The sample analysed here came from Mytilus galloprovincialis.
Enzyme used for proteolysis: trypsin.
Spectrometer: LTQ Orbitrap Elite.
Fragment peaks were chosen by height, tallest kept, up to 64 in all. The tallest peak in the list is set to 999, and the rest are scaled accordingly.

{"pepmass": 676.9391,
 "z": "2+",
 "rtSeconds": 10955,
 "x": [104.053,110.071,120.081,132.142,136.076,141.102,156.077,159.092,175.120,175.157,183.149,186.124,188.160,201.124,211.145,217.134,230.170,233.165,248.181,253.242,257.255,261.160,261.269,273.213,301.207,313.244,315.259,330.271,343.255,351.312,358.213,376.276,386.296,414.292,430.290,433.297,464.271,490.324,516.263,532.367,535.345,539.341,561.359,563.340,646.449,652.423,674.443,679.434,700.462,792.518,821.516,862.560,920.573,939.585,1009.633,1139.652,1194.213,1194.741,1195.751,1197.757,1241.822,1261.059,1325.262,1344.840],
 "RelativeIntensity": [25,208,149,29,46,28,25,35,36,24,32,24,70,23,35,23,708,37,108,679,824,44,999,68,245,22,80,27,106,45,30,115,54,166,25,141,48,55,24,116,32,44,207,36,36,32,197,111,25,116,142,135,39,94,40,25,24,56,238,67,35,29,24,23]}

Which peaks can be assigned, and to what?
376.276 is y1 +K(+229.16); 433.297 is y2 +G; 532.367 is y3 +V; 679.434 is y4 +F; 792.518 is y5 +L; 939.585 is y6 +F; 301.207 is b1 +(+229.16)-A; 414.292 is b2 +I; 561.359 is b3 +F; 674.443 is b4 +L; 821.516 is b5 +F; 920.573 is b6 +V; 273.213 is a1; 386.296 is a2; 646.449 is a4; 120.081 is immonium F; 230.170 is whole tag

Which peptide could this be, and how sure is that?
(+229.16)-AIFLFVGK(+229.16) - 99%